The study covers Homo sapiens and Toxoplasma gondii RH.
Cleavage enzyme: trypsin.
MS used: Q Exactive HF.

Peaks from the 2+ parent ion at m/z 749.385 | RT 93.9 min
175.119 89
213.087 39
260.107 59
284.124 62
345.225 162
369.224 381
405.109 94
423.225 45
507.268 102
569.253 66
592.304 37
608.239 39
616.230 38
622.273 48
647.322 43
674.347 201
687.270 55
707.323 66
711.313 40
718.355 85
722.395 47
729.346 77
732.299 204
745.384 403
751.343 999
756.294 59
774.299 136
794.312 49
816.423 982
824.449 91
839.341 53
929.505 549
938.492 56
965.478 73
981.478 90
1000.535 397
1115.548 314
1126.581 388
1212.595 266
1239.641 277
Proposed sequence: LGDPDALAAAEVAER
Conf.: firm
Mods: none
Calculated mass: 1496.7471 Da
Matched intensity: 38%
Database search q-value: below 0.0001
Protein's organism: Toxoplasma gondii
Stretches of unproven order: L1-D5, A10-E14
Labelled peaks:
175.12  y1
213.09  internal DP
284.12  internal PDA
569.25  b6
674.35  y6
745.38  y7
816.42  y8
929.51  y9
1000.54  y10